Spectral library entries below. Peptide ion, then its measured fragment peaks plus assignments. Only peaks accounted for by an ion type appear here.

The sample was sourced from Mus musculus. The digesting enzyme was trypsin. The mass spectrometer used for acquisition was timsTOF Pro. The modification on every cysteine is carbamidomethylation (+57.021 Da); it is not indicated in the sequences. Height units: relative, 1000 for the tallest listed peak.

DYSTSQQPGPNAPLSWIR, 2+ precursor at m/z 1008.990
• 437.2124 / 16 [int(PGPNA)]
• 445.2029 / 14 [int(TSQQ)]
• 536.1960 / 31 [b5-H2O+]
• 554.1998 / 15 [b5+]
• 561.3156 / 66 [y4+]
• 659.3495 / 12 [y12-H2O++]
• 659.8586 / 32 [y12-NH3++]
• 664.2615 / 14 [b6-H2O+]
• 668.3551 / 13 [y12++]
• 668.8611 / 20 [y12++ 13C]
• 682.2677 / 50 [b6+]
• 732.3845 / 24 [y13++]
• 771.4482 / 250 [y6+]
• 792.3073 / 177 [b7-H2O+]
• 810.3214 / 364 [b7+]
• 842.4850 / 23 [y7+]
• 889.3727 / 12 [b8-H2O+]
• 907.3721 / 32 [b8+]
• 942.9482 / 15 [y17-NH3++]
• 951.4859 / 13 [y17++]
• 964.3862 / 33 [b9+]
• 1053.5757 / 89 [y9+]
• 1110.6106 / 21 [y10+]
• 1175.4910 / 12 [b11+]
• 1207.6537 / 476 [y11+]
• 1229.5074 / 14 [b12-NH3+]
• 1246.5267 / 32 [b12+]
• 1335.7183 / 61 [y12+]
• 1463.7719 / 12 [y13+]
• 2016.9702 / 1000 [prec+]
Match confidence: 99%

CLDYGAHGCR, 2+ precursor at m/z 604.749
• 246.1273 / 172 [a2+]
• 389.1426 / 107 [b3+]
• 392.1689 / 230 [y3+]
• 410.6819 / 108 [y7++]
• 529.2162 / 52 [y4+]
• 596.2404 / 45 [prec-NH3++]
• 600.2592 / 161 [y5+]
• 657.2834 / 960 [y6+]
• 817.3150 / 44 [b7+]
• 820.3459 / 701 [y7+]
• 918.3489 / 112 [y8-NH3+]
• 935.3746 / 1000 [y8+]
• 1048.4545 / 255 [y9+]
Match confidence: 99%